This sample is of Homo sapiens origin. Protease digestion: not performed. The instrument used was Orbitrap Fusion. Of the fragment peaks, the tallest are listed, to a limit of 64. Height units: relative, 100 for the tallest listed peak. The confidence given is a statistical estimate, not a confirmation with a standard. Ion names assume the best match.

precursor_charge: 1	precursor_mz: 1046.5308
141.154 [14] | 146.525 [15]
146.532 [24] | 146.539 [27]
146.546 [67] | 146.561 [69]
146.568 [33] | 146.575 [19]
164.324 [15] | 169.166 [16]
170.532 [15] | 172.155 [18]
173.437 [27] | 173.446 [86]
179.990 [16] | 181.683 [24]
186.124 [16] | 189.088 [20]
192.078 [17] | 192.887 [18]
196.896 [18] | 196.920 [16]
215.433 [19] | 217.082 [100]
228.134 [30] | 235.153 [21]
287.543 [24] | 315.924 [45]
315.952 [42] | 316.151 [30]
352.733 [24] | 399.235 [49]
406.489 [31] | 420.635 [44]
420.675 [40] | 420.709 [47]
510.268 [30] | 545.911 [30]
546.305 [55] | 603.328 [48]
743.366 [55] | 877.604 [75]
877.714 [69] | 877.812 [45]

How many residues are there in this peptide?
Residues: 10.

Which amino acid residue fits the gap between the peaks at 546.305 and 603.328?
The gap amounts to 57.023; the matching residue is glycine (G) at residue mass 57.021.

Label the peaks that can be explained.
546.305 y_5 | 603.328 y_6 | 217.082 b_2 | 316.151 b_3 | 743.366 b_8 | 189.088 a_2

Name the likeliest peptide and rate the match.
SEVQGKGGVW
Match probability: 0.98